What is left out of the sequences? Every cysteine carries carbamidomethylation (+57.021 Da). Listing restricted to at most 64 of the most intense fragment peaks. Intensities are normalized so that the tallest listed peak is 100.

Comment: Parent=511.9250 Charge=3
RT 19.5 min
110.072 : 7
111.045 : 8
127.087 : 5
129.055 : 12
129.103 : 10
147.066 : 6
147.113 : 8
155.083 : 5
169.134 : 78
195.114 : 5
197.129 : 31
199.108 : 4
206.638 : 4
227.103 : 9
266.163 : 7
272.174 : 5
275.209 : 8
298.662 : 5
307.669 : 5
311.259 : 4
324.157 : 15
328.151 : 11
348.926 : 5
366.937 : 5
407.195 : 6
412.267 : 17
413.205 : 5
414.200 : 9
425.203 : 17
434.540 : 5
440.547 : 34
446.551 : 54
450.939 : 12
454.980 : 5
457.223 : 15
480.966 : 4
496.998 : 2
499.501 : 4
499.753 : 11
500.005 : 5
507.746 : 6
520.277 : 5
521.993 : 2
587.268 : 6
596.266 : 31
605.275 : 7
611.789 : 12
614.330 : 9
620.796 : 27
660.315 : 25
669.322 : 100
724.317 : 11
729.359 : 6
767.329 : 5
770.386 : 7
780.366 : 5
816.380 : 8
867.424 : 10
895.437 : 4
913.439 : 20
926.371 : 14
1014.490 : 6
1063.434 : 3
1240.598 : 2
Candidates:
#1 PVPPETPSDSDHKK | 99%
Formula: C66H104N18O24 | Theoretical neutral mass: 1532.7471 Da | Precursor mass error: +4.0 ppm | Observed mass: 1532.753 Da | Stretches of unproven order: P1-V2, P4-E5, S10-D11
What each peak is: 147.113 = y1, 275.209 = y2, 412.267 = y3, 206.638 = y3 2+, 614.330 = y5, 307.669 = y5 2+, 729.359 = y6, 816.380 = y7, 913.439 = y8, 457.223 = y8 2+, 1014.490 = y9, 507.746 = y9 2+, 1240.598 = y11, 620.796 = y11 2+, 414.200 = y11 3+, 669.322 = y12 2+, 446.551 = y12 3+, 197.129 = b2, 520.277 = b5, 129.103 = y1-H2O, 298.662 = y5-H2O 2+, 895.437 = y8-H2O, 611.789 = y11-H2O 2+, 660.315 = y12-H2O 2+, 169.134 = a2, 195.114 = internal PP, 199.108 = internal TP, 227.103 = internal PE, 266.163 = internal HK, 324.157 = internal PPE, 328.151 = internal PET, 425.203 = internal PPET, 110.072 = immonium H

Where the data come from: Sample from Homo sapiens. Precursor fragmentation: HCD.